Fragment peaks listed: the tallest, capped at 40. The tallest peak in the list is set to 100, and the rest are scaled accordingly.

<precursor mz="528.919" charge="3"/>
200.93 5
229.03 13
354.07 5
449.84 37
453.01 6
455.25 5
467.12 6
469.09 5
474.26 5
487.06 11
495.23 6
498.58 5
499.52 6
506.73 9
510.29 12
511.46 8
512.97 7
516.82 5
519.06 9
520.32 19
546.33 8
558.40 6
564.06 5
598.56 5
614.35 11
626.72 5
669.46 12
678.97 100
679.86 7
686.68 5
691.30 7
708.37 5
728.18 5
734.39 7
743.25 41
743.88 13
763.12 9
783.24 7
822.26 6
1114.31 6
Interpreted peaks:
691.30: y6
822.26: y7 +M
1114.31: y9 +YE
614.35: y10++ +I
678.97: y11++ +E
743.25: y12++ +E
229.03: b2 +VE
763.12: b6
467.12: y8-H2O++
734.39: y12-H2O++
200.93: a2
Top hit: VEEIYEMTEADKK (prob. 99%)
Modified residues: none
Molecular formula: C68H109N15O26S
Monoisotopic mass: 1583.7389 Da
Bond coverage: 6 of 12
Source protein: Sulfate adenylyltransferase (sat, A0ABQ0EAQ0)
Organism: Desulfovibrio falkowii

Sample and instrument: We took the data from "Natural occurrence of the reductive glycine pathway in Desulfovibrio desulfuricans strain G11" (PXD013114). The sample is from Desulfovibrio falkowii. Recorded for this sample: strain: G11 (DSM 7057); material: cells; medium: heterotrophic (acetate/H2/CO2/sulphate); time: late exponential phase. Protein cleavage by trypsin. The instrument in this experiment was LTQ Orbitrap; ions were fragmented by CID. Fragment tolerance: 0.5 m/z.